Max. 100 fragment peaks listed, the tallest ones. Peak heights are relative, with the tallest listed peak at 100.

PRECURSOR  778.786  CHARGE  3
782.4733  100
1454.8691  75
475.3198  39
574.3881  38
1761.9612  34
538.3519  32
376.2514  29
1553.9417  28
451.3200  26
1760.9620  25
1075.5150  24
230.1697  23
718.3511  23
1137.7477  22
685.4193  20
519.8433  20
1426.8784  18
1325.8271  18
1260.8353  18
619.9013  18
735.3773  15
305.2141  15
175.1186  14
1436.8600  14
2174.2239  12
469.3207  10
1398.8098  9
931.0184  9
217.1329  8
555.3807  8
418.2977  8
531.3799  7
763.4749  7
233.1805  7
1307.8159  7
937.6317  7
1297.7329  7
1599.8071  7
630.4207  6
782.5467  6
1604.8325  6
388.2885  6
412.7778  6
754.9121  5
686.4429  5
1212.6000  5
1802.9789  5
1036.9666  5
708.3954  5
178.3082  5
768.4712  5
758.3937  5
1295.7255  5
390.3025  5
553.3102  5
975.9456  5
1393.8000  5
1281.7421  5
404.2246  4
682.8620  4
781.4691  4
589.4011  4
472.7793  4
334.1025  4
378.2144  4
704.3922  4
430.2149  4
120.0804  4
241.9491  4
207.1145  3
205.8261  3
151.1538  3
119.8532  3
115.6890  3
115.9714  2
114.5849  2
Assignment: [TMTpro]-AVVPGVK[TMTpro]PQDW[Dioxidation]ISAAR, tentative, 40%
Neutral mass: 2333.336 Da
Peaks accounted for: y1 (175.1186); whole tag (305.2141); b1 (376.2514); y4 (404.2246); b2 (475.3198); b3 (574.3881); internal GVK[TMTpro] (589.4011); b7^2 (630.4207); y6-NH3 (718.3511); y6 (735.3773); y9 (1075.5150); y13 (1760.9620); y13 M+1 (1761.9612)

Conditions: The origin of the sample is Mus musculus. Recorded for this sample: strain: C57BL/6J; genotype: wild type; mixed in run: ages 6, 15, 24 and 30 months. Digestion enzyme: trypsin. The mass spectrometer was Orbitrap Fusion Lumos.